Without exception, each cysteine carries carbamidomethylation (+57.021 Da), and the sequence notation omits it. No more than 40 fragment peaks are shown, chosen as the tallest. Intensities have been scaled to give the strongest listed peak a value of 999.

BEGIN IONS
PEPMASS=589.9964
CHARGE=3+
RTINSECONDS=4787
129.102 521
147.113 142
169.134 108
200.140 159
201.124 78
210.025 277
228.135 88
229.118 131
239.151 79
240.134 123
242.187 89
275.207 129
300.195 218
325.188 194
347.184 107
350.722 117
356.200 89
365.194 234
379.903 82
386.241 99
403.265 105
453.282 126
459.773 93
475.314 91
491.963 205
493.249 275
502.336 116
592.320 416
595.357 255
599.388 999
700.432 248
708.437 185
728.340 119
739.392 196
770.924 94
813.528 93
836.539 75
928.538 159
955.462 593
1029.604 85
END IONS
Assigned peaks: {"147.113": "y1+ +K", "275.207": "y2+ +K", "403.265": "y3+ +Q", "502.336": "y4+ +V", "599.388": "y5+ +P", "300.195": "y5++", "700.432": "y6+ +T", "350.722": "y6++", "813.528": "y7+ +L", "928.538": "y8+ +D", "1029.604": "y9+ +T", "770.924": "y14++", "228.135": "b2+ +NL", "365.194": "b3+ +H", "493.249": "b5+ +GA", "592.320": "b6+ +V", "739.392": "b7+ +F", "955.462": "b9+ +TD", "129.102": "y1-H2O+", "386.241": "y3-NH3+", "347.184": "b3-H2O+", "200.140": "a2+", "201.124": "int DL-CO", "229.118": "int DL", "325.188": "int PVQ", "453.282": "int PVQK"}
Sequence: NLHGAVFTDLTPVQKK
Confidence in the match: confident
Not ruled out: none
Formula: C80H130N22O23
Explained intensity: 75%
Bonds covered: 13 of 15
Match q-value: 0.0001
Precursor neutral mass: 1766.967 Da
Residues the ladder does not order: N1-L2, G4-A5

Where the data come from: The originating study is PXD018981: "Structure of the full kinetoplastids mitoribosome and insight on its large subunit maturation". Species listed for the study: Leishmania tarentolae and Trypanosoma cruzi cruzi. The protein sample was treated with trypsin for digestion. Instrument for these spectra: Q Exactive.